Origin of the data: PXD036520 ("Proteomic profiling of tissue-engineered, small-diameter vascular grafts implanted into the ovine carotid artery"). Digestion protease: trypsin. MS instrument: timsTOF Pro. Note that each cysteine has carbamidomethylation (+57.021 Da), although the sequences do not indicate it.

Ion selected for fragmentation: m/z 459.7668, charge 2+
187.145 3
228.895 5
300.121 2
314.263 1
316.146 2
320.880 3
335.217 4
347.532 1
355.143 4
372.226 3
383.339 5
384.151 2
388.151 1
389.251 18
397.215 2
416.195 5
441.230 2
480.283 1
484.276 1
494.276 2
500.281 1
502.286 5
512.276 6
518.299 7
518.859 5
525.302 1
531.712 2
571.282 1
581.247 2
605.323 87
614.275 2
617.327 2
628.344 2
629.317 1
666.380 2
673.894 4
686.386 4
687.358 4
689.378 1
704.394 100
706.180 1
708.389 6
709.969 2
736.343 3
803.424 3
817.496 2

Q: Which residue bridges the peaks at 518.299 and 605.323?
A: gap=87.024; residue=serine (S); residue mass=87.032

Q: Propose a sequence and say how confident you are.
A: TLVSETIR (prob. 99%)

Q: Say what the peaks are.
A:
y3 389.25
y4 518.30
y5 605.32
y6 704.39
y3-NH3 372.23
y4-H2O 500.28
y6-H2O 686.39
y6-NH3 687.36
b5-H2O 512.28
a2 187.15

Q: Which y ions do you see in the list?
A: y3, y4, y5 and y6.